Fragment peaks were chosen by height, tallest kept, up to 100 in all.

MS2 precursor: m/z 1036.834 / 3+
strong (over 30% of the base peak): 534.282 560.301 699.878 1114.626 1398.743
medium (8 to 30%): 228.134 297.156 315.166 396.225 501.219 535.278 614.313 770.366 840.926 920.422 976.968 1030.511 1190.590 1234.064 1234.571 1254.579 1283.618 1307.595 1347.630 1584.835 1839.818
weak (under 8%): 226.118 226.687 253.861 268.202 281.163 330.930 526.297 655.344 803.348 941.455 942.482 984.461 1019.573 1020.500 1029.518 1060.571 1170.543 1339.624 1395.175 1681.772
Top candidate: NLSVQVSEANLIGTGTSEHWVDDEGPQPK picked at isotope +1 [0.80]
Measured neutral mass: 3107.480 Da (M+1 peak)
What each peak is:
ion	m/z
y5	526.30
y6	655.34
y7	770.37
y9	984.46
y10	1170.54
y11	1307.60
y15	1681.77
y17	1839.82
y17++	920.42
y18++	976.97
y23++	1234.06
y24++	1283.62
y25++	1347.63
b2	228.13
b3	315.17
b16	1584.84
b3-H2O	297.16
b4-H2O	396.23
parent-H2O+++	1030.51
y23++ isotope	1234.57

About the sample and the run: The sample under study is from Homo sapiens. Experimental condition: strain: U2OS; treatment: untreated; time: 0 h; extract: His10-SUMO-2 conjugate purification (denaturing). The peptides come from proteins digested with trypsin. The fragmentation method was HCD.